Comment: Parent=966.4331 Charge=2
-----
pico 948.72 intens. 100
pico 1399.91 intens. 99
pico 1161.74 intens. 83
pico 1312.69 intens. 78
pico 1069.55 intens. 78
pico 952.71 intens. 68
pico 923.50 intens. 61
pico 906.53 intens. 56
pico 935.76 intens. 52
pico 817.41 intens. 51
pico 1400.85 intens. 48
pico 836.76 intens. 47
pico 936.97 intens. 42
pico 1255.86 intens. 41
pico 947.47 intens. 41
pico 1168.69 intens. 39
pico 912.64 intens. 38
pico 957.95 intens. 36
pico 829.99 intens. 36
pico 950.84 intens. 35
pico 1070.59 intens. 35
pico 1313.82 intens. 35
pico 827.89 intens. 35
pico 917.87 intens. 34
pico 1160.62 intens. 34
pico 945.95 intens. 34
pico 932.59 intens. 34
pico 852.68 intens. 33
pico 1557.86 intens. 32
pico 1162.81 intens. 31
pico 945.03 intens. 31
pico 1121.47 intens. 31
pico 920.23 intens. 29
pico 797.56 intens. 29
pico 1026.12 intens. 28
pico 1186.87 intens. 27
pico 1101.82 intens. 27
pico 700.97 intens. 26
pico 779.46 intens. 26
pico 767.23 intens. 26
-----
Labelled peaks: 906.53 -> y7, 1069.55 -> y8 +Y, 1168.69 -> y9 +V, 1255.86 -> y10 +S, 1312.69 -> y11 +G, 1399.91 -> y12 +S, 1557.86 -> b13, 1070.59 -> y8 iso1, 1313.82 -> y11 iso1, 1400.85 -> y12 iso1
Candidate sequences: {"C[Carbamidomethyl]VC[Carbamidomethyl]LSGSVYC[Carbamidomethyl]EEIDIK": "99%"}
Molecular formula: C80H130N20O29S3
Theoretical neutral mass: 1930.8475 Da
Bond coverage: 7 of 15
Protein's organism: Sus scrofa
Observed mass: 1930.852 Da
Specificity: one end was not made by the enzyme
Order taken from the database: C1-L4, C10-I13, D14-K16

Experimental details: Source species: Sus scrofa domesticus. Breast fatty tissue homogenised, defatted, decellularised with Triton X-100 or CHAPSO plus lipase, lyophilised; ECM proteins extracted with NaCl and urea/thiourea gradient, pooled, dialysed; LC-MS/MS on LTQ Orbitrap Elite. Sample details: material: decellularized breast fatty tissue extracellular matrix. Peptides were generated by digestion with trypsin. Run on LTQ Orbitrap Elite. MS2 resolution: low (0.5 m/z tolerance).